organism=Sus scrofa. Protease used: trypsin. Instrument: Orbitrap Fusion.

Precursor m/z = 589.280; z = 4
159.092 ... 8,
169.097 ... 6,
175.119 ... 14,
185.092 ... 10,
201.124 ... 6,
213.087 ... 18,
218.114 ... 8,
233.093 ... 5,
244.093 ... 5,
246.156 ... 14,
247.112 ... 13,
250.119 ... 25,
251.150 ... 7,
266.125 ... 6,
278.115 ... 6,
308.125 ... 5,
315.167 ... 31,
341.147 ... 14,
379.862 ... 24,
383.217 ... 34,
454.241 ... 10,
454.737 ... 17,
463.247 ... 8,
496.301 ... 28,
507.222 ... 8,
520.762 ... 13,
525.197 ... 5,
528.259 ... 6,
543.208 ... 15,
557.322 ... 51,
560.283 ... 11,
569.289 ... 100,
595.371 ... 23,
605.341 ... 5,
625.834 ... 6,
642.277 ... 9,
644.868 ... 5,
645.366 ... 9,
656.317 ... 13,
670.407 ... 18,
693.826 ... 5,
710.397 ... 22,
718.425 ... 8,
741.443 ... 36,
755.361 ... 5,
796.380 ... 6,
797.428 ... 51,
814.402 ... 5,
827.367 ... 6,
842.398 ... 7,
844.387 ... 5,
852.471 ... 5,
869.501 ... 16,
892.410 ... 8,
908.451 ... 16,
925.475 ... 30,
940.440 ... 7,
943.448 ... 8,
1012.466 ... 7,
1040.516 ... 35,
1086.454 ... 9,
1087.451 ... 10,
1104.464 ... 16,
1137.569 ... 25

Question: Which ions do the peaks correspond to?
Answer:
- 175.119: y1+
- 246.156: y2+
- 383.217: y3+
- 496.301: y4+
- 595.371: y5+
- 710.397: y6+
- 797.428: y7+
- 463.247: y8++
- 1040.516: y9+
- 520.762: y9++
- 1137.569: y10+
- 569.289: y10++
- 379.862: y10+++
- 625.834: y11++
- 278.115: b2+
- 528.259: b4+
- 656.317: b5+
- 842.398: b6+
- 943.448: b7+
- 1104.464: b8+
- 454.241: y8-H2O++
- 454.737: y8-NH3++
- 560.283: y10-H2O++
- 1086.454: b8-H2O+
- 250.119: a2+
- 814.402: a6+
- 185.092: internal-PD-CO
- 213.087: internal-PD
- 244.093: internal-DQ
- 251.150: internal-LH
- 266.125: internal-HQ
- 341.147: internal-PDQ
- 543.208: internal-PDQSD
- 642.277: internal-PDQSDV
- 159.092: immonium W
- 1087.451: b8-H2O+ 13C

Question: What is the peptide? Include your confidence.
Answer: NYLHQWTC[Carboxymethyl]LPDQSDVIHAR
Conf.: very high, 99%

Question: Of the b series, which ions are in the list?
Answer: b2, b4, b5, b6, b7 and b8.

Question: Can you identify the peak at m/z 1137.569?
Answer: The signal at m/z 1137.569 corresponds to y10+, namely the last 10 residues (PDQSDVIHAR), charge 1+.

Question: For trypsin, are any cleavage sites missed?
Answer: No.